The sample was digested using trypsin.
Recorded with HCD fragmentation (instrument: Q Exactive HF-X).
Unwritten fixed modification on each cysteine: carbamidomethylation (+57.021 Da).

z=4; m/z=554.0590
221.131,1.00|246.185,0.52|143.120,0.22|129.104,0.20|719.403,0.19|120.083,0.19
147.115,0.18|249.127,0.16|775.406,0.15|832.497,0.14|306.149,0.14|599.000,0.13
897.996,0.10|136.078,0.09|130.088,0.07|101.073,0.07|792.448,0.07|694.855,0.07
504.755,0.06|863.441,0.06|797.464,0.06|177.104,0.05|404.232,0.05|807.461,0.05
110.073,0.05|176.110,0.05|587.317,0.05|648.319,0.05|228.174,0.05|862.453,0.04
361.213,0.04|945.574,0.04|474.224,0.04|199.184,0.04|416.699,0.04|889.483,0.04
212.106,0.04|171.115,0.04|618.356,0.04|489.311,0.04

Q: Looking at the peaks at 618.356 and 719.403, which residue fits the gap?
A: The peaks are 101.047 apart, matching threonine (T) with residue mass 101.048.

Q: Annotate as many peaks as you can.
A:
imm. H	110.073
imm. F	120.083
y1-18	129.104
y1-17	130.088
int. GI-28	143.120
y1	147.115
int. GI	171.115
int. PN	212.106
a2	221.131
y2-18	228.174
y2	246.185
b2	249.127
b3	306.149
y3	361.213
int. TEKD	474.224
y4	489.311
y16^3+	599.000
y5	618.356
int. PNHEGL	648.319
y6	719.403
y14^2+	792.448
y7	832.497
y16-17^2+	889.483
y16^2+	897.996
y8	945.574

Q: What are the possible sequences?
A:
- TFGIPNHEGLTTLLTEKDVK (confident)

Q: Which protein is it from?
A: Tyrosine-protein kinase CpsD (CKN69_01920, A0A2R7ZYZ3, Carnobacterium divergens), residues 95 to 114.

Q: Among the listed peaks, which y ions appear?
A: y1, y2, y3, y4, y5, y6, y7, y8, y14 and y16.

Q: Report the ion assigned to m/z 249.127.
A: You are looking at b2 at m/z 249.127, which corresponds to the first 2 residues (TF), charge 1+.